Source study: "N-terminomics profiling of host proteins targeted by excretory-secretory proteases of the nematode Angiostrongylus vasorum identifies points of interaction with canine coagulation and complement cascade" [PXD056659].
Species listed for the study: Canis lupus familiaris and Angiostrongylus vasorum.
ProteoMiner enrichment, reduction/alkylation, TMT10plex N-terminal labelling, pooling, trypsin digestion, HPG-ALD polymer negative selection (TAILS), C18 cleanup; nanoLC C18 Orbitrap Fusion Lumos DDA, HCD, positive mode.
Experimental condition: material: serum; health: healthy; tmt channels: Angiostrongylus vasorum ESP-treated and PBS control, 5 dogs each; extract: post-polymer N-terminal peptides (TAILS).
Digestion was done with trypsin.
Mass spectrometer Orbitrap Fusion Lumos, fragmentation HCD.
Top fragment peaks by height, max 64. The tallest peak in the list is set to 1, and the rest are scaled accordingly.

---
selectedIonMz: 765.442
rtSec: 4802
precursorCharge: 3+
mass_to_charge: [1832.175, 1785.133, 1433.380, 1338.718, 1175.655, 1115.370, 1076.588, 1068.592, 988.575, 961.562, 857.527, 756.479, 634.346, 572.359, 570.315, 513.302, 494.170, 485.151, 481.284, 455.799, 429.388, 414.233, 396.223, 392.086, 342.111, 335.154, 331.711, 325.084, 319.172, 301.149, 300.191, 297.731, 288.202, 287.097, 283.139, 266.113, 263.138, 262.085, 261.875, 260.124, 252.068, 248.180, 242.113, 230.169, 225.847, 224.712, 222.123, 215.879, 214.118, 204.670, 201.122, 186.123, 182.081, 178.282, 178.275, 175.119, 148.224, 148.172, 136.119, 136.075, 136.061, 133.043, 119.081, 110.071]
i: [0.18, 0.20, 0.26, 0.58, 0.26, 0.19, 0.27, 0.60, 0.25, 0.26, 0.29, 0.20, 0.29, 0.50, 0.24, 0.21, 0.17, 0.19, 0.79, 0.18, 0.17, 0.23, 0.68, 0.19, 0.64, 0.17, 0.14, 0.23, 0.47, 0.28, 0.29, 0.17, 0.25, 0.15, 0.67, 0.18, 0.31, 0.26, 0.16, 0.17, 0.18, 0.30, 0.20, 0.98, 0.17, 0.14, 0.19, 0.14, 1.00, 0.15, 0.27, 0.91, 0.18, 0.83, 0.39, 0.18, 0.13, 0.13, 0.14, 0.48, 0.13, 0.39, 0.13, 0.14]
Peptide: VK[TMT6plex]DLATVYVDAVK[TMT6plex]DSGR, 99%
Elemental formula: C96[13C]8H174N24[15N]2O31
Calculated mass: 2293.3047 Da
Bond coverage: 9 of 16
From protein: Apolipoprotein A-I (APOA1, P02648)
Measured neutral mass: 2293.304 Da
Order not shown by the fragments: V1-D3, L4-A5, A11-D14, S15-G16
Assigned peaks: intact tag = 230.169, y7++ = 481.284, y10+ = 1338.718, b3+ = 572.359, imm Y = 136.075, y3+ = 319.172, b6+ = 857.527, y8+ = 1076.588, y7+ = 961.562, y9+ = 1175.655, b14++ = 988.575, b5+ = 756.479, y1+ = 175.119